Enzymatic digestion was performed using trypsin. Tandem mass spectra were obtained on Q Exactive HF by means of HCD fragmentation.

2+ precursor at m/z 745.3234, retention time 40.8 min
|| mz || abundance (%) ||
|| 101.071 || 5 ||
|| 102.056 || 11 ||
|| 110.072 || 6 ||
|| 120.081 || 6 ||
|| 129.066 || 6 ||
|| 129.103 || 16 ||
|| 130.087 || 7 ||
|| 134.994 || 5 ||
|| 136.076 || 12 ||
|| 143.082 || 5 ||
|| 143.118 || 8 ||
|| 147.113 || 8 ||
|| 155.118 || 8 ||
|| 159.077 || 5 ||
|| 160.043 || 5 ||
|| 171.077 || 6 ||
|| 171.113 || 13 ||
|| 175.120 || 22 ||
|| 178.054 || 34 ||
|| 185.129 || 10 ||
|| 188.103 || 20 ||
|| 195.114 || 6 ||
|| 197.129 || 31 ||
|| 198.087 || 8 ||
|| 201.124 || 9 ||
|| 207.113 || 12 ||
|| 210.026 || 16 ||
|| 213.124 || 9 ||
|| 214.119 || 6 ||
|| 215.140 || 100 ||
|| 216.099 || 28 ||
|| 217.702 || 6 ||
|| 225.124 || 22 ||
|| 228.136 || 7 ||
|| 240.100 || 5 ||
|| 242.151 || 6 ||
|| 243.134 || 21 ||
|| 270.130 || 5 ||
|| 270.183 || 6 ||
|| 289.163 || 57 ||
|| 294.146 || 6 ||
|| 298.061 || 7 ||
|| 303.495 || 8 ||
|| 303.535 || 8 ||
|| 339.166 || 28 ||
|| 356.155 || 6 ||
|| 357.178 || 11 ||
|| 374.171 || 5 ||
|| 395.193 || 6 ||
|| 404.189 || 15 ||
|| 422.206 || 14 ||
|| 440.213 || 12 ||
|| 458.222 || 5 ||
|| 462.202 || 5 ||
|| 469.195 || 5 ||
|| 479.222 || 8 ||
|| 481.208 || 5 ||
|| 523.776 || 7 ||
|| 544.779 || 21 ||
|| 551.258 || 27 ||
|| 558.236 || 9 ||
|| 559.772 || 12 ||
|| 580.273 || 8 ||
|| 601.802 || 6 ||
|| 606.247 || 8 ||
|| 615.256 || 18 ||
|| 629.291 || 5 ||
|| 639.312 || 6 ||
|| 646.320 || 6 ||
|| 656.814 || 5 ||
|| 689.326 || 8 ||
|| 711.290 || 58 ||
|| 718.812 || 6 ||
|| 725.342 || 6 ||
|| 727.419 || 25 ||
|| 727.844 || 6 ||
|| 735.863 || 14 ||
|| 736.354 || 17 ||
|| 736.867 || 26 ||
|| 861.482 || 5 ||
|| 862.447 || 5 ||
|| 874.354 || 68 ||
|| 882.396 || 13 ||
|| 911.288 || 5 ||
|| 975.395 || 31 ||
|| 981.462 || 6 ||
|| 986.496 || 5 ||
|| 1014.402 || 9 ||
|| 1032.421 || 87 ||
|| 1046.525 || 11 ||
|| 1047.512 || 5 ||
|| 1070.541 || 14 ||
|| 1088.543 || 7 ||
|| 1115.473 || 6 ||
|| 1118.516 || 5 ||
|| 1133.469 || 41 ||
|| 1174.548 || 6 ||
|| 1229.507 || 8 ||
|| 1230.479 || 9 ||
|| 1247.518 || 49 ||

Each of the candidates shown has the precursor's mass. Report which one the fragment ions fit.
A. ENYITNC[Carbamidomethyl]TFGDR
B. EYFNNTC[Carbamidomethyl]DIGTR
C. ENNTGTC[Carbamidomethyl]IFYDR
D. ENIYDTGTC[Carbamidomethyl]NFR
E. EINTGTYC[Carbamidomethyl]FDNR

E; EINTGTYC[Carbamidomethyl]FDNR. For the b and y ions, the match counts are 1 for A, 1 for B, 1 for C, 3 for D and 13 for E.

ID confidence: 99%
Assigned peaks: {"a2": 215.140, "y8": 1032.421, "y6": 874.354, "y5": 711.290, "y2": 289.163, "y10": 1247.518, "y9": 1133.469, "y7": 975.395, "int(NT)": 216.099, "b3-H2O": 339.166, "y4": 551.258, "b2-H2O": 225.124, "y1": 175.120, "b2": 243.134, "int(NT-CO)": 188.103, "y10-H2O^2+": 615.256, "y3": 404.189, "b4-H2O": 440.213, "immonium Y": 136.076, "a1": 102.056, "b3": 357.178, "y10-NH3": 1230.479, "y9-H2O^2+": 558.236, "y8-H2O": 1014.402, "int(NT-H2O)": 198.087, "y10-H2O": 1229.507, "int(IN)": 228.136, "immonium F": 120.081, "int(TG)": 159.077, "b4": 458.222}